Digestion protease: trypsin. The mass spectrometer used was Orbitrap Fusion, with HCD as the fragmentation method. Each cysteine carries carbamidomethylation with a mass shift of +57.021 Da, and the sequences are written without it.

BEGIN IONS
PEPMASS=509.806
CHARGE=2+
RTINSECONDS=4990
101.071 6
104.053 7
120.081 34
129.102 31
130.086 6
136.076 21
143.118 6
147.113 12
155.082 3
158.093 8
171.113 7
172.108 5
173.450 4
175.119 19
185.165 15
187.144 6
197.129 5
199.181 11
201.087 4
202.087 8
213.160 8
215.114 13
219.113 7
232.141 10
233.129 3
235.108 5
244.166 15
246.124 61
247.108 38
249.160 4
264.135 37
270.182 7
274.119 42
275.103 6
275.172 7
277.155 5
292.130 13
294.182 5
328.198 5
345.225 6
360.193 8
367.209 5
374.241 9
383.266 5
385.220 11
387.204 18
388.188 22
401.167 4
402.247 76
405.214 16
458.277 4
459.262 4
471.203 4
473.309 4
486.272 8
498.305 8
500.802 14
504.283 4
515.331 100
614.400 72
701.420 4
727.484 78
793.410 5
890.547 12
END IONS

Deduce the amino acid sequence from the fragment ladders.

In neutral form, the 2+ precursor at m/z 509.806 has a mass of 1017.597 Da.

y ladder as read from the C-terminus, with water plus a proton (19.018) as the base:
y1 175.119: +156.101 = R
y2 232.141: +57.022 = G
y3 345.225: +113.084 = L/I
y4 402.247: +57.022 = G
y5 515.331: +113.084 = L/I
y6 614.400: +99.069 = V
y7 727.484: +113.084 = L/I
y8 890.547: +163.063 = Y
Last y -> MH+ (whole peptide): 128.06 = Q

The b ions, taken from the N-terminus, build up from a proton (1.007):
b2 292.130: +291.123 = perhaps Q + Y (order unknown)
b3 405.214: +113.084 = L/I
b4 504.283: +99.069 = V

The matching peptide is QYLVIGLGR; 1017.597 Da is its calculated mass. The masses do not tell L from I, so that choice is not read from the ladders.

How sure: 99%
Explained peaks: 175.119 = y1 +R; 232.141 = y2 +G; 345.225 = y3 +L; 402.247 = y4 +G; 515.331 = y5 +I; 614.400 = y6 +V; 727.484 = y7 +L; 890.547 = y8 +Y; 292.130 = b2 +QY; 405.214 = b3 +L; 504.283 = b4 +V; 158.093 = y1-NH3; 215.114 = y2-NH3; 328.198 = y3-NH3; 385.220 = y4-NH3; 498.305 = y5-NH3; 274.119 = b2-H2O; 275.103 = b2-NH3; 387.204 = b3-H2O; 388.188 = b3-NH3; 486.272 = b4-H2O; 101.071 = a1; 264.135 = a2; 500.802 = precursor-H2O++; 143.118 = int(IG-CO); 171.113 = int(IG); 185.165 = int(LV-CO); 213.160 = int(LV); 249.160 = int(YL-CO); 270.182 = int(VIG); 277.155 = int(YL); 383.266 = int(LVIG); 136.076 = Imm-Y